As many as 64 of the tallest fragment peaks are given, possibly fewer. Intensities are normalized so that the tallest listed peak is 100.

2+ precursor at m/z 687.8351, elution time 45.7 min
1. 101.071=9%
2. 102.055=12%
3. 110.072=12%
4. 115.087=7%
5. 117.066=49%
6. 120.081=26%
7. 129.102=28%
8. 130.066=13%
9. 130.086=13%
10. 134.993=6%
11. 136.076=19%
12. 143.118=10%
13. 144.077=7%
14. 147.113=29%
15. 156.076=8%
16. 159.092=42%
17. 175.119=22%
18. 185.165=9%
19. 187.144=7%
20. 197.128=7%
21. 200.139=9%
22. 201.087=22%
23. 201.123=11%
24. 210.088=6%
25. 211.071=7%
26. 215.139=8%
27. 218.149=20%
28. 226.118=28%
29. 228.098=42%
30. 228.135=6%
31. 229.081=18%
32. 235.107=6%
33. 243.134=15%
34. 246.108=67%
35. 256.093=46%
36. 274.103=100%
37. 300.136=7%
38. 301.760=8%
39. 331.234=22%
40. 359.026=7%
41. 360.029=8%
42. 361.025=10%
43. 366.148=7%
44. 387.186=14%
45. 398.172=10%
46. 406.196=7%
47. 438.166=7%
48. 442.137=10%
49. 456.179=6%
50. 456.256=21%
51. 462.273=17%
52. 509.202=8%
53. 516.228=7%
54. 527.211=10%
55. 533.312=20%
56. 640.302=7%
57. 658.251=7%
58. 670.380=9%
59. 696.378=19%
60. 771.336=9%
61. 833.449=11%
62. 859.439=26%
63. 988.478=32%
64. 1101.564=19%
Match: [+57.0215]-SEIEYYAMLAK [more likely than not, 70%]
Peak labels:
- 102.055: Imm-E
- 117.066: a1
- 129.102: y1-H2O
- 130.086: y1-NH3
- 136.076: Imm-Y
- 147.113: y1
- 200.139: y2-H2O
- 201.123: y2-NH3
- 215.139: internal-EI-CO
- 218.149: y2
- 235.107: internal-YA
- 243.134: internal-EI
- 246.108: a2
- 256.093: b2-H2O
- 274.103: b2
- 331.234: y3
- 366.148: internal-YAM
- 387.186: b3
- 398.172: internal-YYA
- 406.196: internal-IEY
- 438.166: internal-EYY-H2O
- 456.179: internal-EYY
- 462.273: y4
- 516.228: b4
- 527.211: internal-EYYA
- 533.312: y5
- 696.378: y6
- 859.439: y7
- 988.478: y8
- 1101.564: y9

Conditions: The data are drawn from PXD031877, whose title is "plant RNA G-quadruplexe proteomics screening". The sample comes from Arabidopsis thaliana. Sample conditions: material: 7-day-old seedling lysate. The proteins underwent trypsin digestion. The spectra were recorded on Q Exactive HF-X.